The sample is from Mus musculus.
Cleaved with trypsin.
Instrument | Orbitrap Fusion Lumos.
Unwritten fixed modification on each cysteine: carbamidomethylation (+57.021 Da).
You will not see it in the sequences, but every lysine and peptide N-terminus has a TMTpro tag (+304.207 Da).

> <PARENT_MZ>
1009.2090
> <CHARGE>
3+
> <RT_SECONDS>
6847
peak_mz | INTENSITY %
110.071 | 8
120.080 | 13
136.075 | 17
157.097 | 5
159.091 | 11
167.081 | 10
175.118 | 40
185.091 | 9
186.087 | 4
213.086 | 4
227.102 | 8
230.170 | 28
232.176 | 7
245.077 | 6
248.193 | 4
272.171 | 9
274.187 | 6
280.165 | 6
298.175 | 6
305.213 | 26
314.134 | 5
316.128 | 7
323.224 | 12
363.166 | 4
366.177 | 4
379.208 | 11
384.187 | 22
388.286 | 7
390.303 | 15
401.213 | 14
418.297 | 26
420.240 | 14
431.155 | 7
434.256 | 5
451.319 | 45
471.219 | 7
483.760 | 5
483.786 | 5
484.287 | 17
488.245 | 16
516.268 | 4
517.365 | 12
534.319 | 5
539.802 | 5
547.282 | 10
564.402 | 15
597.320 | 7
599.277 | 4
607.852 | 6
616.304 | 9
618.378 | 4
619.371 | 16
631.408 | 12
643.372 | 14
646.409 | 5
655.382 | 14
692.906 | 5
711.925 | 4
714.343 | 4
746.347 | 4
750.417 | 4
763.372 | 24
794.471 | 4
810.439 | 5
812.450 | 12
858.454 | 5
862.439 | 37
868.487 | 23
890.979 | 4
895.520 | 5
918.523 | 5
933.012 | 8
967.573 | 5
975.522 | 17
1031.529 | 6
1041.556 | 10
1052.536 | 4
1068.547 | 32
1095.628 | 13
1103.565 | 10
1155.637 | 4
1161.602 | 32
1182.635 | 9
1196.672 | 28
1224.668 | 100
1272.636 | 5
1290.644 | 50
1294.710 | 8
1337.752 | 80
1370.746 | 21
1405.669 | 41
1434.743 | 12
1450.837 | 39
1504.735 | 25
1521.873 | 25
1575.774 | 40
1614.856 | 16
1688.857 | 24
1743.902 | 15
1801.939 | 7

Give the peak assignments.
175.118 -> y1; 401.213 -> y3; 488.245 -> y4; 616.304 -> y5; 763.372 -> y6; 862.439 -> y7; 975.522 -> y8; 1161.602 -> y9; 1290.644 -> y10; 1405.669 -> y11; 1504.735 -> y12; 1575.774 -> y13; 1688.857 -> y14; 1801.939 -> y15; 420.240 -> b1; 967.573 -> b3; 484.287 -> b3++; 1095.628 -> b4; 1224.668 -> b5; 1337.752 -> b6; 1450.837 -> b7; 1521.873 -> b8; 868.487 -> b10++; 933.012 -> b11++; 384.187 -> y3-NH3; 471.219 -> y4-NH3; 599.277 -> y5-NH3; 746.347 -> y6-NH3; 1272.636 -> y10-H2O; 539.802 -> b4-NH3++; 1196.672 -> a5; 157.097 -> int. SP-CO; 167.081 -> int. SP-H2O; 185.091 -> int. SP; 227.102 -> int. PE; 245.077 -> int. DE; 314.134 -> int. SPE; 316.128 -> int. EW; 363.166 -> int. FQS; 431.155 -> int. DEW; 120.080 -> imm(F); 159.091 -> imm(W); 305.213 -> whole tag

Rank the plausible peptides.
* DKDQEIIAVDEWIVFQSPER | almost certain

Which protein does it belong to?
ATP-dependent DNA/RNA helicase DHX36 (Dhx36, Q8VHK9), residues 915 to 934.

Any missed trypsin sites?
1, located after K2.

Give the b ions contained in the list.
b1, b3, b4, b5, b6, b7, b8, b10 and b11.

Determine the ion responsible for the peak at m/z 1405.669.
The peak at m/z 1405.669 belongs to y11, i.e. the last 11 residues (DEWIVFQSPER), charge 1+.